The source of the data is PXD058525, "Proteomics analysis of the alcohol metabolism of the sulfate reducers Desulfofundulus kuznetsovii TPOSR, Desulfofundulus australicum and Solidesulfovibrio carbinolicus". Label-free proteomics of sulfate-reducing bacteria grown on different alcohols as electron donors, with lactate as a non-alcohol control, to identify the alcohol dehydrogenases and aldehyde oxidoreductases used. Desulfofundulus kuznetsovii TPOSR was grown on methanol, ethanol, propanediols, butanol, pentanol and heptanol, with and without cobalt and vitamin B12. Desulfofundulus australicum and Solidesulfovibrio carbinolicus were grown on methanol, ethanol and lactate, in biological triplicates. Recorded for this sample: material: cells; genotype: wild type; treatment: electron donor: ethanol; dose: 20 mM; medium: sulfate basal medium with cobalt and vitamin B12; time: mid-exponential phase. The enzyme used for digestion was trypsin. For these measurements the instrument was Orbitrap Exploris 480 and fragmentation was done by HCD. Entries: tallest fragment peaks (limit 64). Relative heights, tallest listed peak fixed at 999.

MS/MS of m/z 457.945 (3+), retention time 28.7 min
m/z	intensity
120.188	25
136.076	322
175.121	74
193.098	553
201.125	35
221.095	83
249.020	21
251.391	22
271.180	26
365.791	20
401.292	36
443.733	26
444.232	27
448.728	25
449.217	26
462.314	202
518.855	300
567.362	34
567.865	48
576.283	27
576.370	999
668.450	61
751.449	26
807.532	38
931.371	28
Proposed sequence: GYDLVRGPLILR 0.99
Mods: none
Elemental formula: C63H106N18O16
Share of listed intensity explained: 90%
From protein: Threonine--tRNA ligase (thrS, A0A4P6HMY1)
Order taken from the database: G1-Y2, V5-R6, G7-L9
Assignments: [(576.370, "y10^2"), (193.098, "a2"), (136.076, "imm Y"), (518.855, "y9^2"), (462.314, "y8^2"), (221.095, "b2"), (175.121, "y1"), (668.450, "y6"), (567.865, "y10-NH3^2"), (807.532, "y7-NH3"), (401.292, "y3"), (567.362, "y10-H2O^2"), (271.180, "y2-NH3")]